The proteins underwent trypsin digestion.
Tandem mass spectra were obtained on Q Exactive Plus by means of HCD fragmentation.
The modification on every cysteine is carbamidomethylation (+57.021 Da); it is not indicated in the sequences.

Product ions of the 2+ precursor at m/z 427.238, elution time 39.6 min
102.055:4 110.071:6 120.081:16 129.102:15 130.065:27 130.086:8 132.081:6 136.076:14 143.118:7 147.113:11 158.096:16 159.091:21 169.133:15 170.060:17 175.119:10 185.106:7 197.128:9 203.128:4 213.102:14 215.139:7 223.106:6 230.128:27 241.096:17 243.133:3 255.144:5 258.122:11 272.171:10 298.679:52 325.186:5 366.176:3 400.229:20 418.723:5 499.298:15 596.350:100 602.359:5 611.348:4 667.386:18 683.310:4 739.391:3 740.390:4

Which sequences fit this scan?
WAPVQPR, probability 0.99

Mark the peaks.
159.091: imm. W, 169.133: internal PV-CO, 175.119: y1, 197.128: internal PV, 230.128: a2, 255.144: y2-NH3, 258.122: b2, 272.171: y2, 298.679: y5(2+), 325.186: internal PVQ, 400.229: y3, 418.723: parent-NH3(2+), 499.298: y4, 596.350: y5, 667.386: y6